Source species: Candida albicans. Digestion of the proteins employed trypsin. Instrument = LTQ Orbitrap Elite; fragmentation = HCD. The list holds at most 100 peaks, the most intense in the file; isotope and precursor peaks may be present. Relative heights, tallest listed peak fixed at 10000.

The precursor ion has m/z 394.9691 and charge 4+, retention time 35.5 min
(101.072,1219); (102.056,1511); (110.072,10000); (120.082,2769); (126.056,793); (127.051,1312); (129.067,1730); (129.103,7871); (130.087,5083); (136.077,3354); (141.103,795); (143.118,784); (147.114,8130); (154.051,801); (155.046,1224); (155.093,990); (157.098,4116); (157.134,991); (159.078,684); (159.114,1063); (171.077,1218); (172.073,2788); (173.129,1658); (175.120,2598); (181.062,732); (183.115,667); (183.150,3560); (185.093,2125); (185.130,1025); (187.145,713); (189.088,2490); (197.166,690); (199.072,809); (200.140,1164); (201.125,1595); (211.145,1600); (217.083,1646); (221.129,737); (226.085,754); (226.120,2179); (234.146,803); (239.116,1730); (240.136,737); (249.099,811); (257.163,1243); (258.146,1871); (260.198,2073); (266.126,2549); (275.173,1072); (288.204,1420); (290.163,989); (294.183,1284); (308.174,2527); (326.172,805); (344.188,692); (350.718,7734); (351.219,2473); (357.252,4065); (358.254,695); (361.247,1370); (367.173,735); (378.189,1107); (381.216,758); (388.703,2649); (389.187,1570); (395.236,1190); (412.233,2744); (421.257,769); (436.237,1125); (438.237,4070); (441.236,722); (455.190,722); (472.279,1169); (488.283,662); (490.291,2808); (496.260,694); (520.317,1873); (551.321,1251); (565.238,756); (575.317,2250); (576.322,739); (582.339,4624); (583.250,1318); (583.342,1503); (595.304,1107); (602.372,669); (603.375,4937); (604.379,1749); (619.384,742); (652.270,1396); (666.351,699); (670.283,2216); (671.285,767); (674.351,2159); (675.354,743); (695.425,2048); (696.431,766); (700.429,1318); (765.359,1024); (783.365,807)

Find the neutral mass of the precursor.
Result 1575.847 Da; calc: (m/z − 1.00728) × 4.

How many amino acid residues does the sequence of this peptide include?
14 amino acid residues.

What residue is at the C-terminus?
K, that is, lysine.

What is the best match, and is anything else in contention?
VSETHQSLLGLHQK, confident, 99%

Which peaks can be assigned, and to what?
  101.07 imm. Q
  102.06 imm. E
  110.07 imm. H
  129.10 y(1)-H2O
  130.09 y(1)-NH3
  147.11 y(1)
  159.11 a(2)
  257.16 y(2)-H2O
  258.15 y(2)-NH3
  275.17 y(2)
  308.17 internal GLH
  367.17 internal THQ
  412.23 y(3)
  421.26 internal LGLH
  455.19 internal SETH
  582.34 y(5)
  583.34 y(5) isotope
  695.43 y(6)
  696.43 y(6) isotope

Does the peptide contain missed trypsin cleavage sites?
No.

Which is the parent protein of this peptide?
26S proteasome regulatory subunit RPN8 (RPN8, A0A1D8PNA8), residues 199 to 212.

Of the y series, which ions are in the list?
y1, y2, y3, y5 and y6.

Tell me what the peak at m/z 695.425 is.
m/z 695.425 is due to y(6), that is, the last 6 residues (LGLHQK), charge 1+.